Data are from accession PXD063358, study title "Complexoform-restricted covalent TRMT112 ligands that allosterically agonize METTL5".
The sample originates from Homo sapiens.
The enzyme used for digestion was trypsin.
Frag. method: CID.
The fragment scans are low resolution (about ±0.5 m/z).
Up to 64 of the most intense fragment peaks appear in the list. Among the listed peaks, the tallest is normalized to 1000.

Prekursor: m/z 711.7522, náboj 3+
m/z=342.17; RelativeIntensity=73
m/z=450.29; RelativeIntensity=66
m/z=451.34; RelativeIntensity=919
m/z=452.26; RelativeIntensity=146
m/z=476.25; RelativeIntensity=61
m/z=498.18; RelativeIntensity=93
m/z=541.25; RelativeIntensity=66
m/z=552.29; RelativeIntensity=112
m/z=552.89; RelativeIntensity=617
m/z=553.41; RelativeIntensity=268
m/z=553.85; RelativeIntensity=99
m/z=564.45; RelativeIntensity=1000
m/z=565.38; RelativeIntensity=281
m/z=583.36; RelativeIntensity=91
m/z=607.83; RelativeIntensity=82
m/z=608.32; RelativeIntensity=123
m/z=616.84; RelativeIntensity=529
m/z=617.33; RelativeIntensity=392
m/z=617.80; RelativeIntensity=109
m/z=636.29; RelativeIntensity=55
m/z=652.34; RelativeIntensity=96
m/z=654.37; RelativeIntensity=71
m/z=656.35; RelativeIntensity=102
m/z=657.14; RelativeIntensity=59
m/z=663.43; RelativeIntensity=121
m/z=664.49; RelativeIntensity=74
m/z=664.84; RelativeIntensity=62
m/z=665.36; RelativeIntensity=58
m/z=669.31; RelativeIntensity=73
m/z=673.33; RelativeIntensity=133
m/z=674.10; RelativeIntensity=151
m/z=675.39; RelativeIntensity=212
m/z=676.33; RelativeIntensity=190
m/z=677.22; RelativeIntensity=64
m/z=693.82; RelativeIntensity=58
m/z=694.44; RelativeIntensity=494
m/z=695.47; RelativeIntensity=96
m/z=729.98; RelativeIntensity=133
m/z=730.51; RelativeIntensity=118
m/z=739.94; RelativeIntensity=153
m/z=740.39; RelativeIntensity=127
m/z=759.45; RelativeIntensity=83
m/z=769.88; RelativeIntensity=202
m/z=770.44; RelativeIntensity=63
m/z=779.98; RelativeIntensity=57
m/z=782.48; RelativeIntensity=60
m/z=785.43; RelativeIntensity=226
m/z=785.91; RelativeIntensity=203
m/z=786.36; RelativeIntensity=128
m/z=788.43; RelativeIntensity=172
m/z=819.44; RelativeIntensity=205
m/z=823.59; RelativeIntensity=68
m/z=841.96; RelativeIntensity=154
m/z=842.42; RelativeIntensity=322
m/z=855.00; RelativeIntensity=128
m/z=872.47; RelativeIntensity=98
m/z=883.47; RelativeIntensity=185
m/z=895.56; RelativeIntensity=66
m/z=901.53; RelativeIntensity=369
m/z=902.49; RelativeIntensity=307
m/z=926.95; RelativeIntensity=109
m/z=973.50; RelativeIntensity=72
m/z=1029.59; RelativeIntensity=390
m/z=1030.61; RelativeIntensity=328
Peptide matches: {"TQAFQVLLQPLAC[+57.0215]VLK[+304.2071]": "confident"}
Mods: carbamidomethylation on C13 and a TMTpro tag on K16; Molecular formula: C92[13C]7H166N22[15N]2O25S; Explained intensity: 50%; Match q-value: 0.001; Residues whose order the peaks leave open: T1-Q5, P10-A12
Fragment ions: 451.34 is y1, 564.45 is y2, 663.43 is y3, 823.59 is y4, 552.89 is y7++, 616.84 is y8++, 673.33 is y9++, 729.98 is y10++, 779.98 is y11++, 675.39 is b6, 788.43 is b7, 901.53 is b8, 1029.59 is b9, 656.35 is b12++, 785.43 is b14++, 842.42 is b15++, 770.44 is b7-H2O, 452.26 is y1 M+1, 565.38 is y2 M+1